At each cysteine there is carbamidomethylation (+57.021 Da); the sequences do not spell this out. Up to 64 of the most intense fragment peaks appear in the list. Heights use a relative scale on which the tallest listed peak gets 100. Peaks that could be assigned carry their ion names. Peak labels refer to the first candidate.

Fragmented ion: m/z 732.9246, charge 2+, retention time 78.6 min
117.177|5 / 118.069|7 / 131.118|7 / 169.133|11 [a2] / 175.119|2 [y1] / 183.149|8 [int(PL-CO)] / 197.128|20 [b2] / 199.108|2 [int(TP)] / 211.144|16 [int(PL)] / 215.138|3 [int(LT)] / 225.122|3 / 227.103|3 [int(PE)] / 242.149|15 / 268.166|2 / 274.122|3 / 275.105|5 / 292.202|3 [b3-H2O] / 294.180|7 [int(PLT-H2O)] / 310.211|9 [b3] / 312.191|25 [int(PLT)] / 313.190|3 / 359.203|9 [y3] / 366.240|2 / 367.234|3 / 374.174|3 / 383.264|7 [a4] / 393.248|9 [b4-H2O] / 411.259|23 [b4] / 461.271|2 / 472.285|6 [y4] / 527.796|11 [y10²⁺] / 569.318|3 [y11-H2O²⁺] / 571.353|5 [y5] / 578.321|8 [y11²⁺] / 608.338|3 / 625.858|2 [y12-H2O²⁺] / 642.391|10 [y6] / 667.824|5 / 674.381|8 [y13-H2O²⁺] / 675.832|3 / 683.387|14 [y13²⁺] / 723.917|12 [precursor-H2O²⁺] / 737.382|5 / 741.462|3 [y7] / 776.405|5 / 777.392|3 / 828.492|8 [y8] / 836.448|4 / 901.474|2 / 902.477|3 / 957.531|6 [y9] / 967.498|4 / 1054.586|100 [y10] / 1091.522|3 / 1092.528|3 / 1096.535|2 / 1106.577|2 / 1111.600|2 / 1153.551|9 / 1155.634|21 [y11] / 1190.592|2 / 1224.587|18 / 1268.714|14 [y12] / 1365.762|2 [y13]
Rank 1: VPLTPESVAVLPSR (99%)
Mods: none
Calculated mass: 1463.8348 Da
Error: -0.1 ppm
Bonds covered: 12 of 13
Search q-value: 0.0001
Protein match: Aminotransferase class I/classII large domain-containing protein (AXG93_496s1190, A0A176VR21)
Location: 446-459
Precursor neutral mass: 1463.835 Da
Further peaks fit a co-eluting peptide: IQAGEMVEFASGVK (2+), giving b2 242.15, y5 461.27, y6 608.34, y7 737.38, y8 836.45, y10 1096.54, y11 1153.55, y12 1224.59

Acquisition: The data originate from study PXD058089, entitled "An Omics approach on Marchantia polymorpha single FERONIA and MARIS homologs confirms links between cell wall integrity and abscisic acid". Sample: Marchantia polymorpha. Protein digestion was performed with trypsin. Run on Q Exactive Plus, fragmented with HCD.